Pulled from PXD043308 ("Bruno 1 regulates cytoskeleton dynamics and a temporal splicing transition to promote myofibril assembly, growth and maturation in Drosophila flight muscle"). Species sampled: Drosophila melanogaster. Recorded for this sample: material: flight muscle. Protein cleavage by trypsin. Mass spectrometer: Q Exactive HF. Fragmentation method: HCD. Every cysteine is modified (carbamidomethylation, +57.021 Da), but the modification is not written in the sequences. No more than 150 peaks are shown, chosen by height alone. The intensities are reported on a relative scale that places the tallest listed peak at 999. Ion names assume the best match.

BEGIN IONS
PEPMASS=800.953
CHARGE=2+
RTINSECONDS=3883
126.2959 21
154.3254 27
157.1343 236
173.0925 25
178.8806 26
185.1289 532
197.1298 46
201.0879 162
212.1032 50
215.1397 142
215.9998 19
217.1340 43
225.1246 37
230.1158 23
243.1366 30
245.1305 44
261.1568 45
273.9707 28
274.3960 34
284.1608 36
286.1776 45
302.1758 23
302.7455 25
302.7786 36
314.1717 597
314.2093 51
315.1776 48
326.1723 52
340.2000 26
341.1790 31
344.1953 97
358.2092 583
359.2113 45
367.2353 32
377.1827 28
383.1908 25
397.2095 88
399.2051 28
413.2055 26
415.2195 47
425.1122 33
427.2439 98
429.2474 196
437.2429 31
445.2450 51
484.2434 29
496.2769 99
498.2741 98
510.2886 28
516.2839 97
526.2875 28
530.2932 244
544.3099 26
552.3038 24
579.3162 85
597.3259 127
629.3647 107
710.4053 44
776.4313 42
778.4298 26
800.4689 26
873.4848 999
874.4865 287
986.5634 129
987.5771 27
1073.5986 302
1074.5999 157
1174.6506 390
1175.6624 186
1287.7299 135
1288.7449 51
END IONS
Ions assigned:
m/z 261.1568: y2
m/z 358.2092: y3
m/z 429.2474: y4
m/z 530.2932: y5
m/z 629.3647: y6
m/z 776.4313: y7
m/z 873.4848: y8
m/z 437.2429: y8++
m/z 986.5634: y9
m/z 1073.5986: y10
m/z 1174.6506: y11
m/z 1287.7299: y12
m/z 185.1289: b2
m/z 314.1717: b3
m/z 340.2000: y3-H2O
m/z 341.1790: y3-NH3
m/z 579.3162: y11-NH3++
m/z 510.2886: b5-H2O
m/z 597.3259: b6-H2O
m/z 710.4053: b7-H2O
m/z 157.1343: a2
m/z 286.1776: a3
m/z 173.0925: TA internal
m/z 197.1298: LT-H2O internal
m/z 201.0879: AE internal
m/z 212.1032: PN internal
m/z 215.1397: LT internal
m/z 217.1340: PF-CO internal
m/z 225.1246: EL-H2O internal
m/z 243.1366: EL internal
m/z 245.1305: PF internal
m/z 344.1953: PFV internal
m/z 415.2195: AELT internal
m/z 445.2450: SLPF internal
m/z 516.2839: PFVTA internal
m/z 315.1776: b3 iso1
m/z 359.2113: y3 iso1
m/z 874.4865: y8 iso1
m/z 1074.5999: y10 iso1
m/z 1175.6624: y11 iso1
Top candidate: IAELTSLPFVTAPNK, probability 99%
Modified residues: none | Chemical formula: C74H121N17O22 | Matched intensity: 85% | Source protein: fumarate hydratase (Fum1, Q8SXM1) | Residues: 282-296 | Order taken from the database: I1-A2, N14-K15